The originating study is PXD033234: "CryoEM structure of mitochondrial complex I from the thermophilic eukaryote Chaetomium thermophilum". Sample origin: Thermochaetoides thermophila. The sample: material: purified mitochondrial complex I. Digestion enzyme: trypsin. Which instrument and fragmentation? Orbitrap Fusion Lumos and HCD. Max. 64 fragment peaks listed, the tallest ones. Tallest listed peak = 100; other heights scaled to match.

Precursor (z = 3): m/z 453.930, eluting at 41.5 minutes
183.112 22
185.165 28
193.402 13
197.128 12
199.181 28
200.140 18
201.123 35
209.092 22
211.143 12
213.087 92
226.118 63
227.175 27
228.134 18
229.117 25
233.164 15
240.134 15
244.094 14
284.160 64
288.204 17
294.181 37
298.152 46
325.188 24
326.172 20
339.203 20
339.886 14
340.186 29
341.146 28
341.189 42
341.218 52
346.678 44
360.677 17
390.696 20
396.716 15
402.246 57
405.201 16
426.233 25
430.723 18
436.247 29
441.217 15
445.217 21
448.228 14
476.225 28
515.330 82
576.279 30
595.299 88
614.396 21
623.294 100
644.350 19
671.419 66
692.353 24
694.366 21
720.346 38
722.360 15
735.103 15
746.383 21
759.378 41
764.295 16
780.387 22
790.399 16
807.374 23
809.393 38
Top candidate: KDQGFLGVINIR 99%
Modified residues: none
Elemental formula: C61H102N18O17
Calculated monoisotopic mass: 1358.7670 Da
Matched intensity: 19%
Bond coverage: 6 of 11
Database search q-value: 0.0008
Measured neutral mass: 1358.768 Da
Stretches of unproven order: K1-F5, I11-R12
Peak annotations:
183.112 22 none
185.165 28 none
193.402 13 none
197.128 12 none
199.181 28 none
200.140 18 none
201.123 35 none
209.092 22 none
211.143 12 none
213.087 92 none
226.118 63 b2-H2O+
227.175 27 none
228.134 18 none
229.117 25 none
233.164 15 none
240.134 15 none
244.094 14 none
284.160 64 none
288.204 17 y2+
294.181 37 none
298.152 46 none
325.188 24 none
326.172 20 none
339.203 20 none
339.886 14 none
340.186 29 none
341.146 28 none
341.189 42 none
341.218 52 none
346.678 44 none
360.677 17 none
390.696 20 none
396.716 15 none
402.246 57 y3+
405.201 16 none
426.233 25 none
430.723 18 none
436.247 29 none
441.217 15 none
445.217 21 none
448.228 14 none
476.225 28 none
515.330 82 y4+
576.279 30 b5+
595.299 88 none
614.396 21 y5+
623.294 100 none
644.350 19 none
671.419 66 y6+
692.353 24 none
694.366 21 none
720.346 38 none
722.360 15 none
735.103 15 none
746.383 21 b7+
759.378 41 none
764.295 16 none
780.387 22 none
790.399 16 none
807.374 23 none
809.393 38 none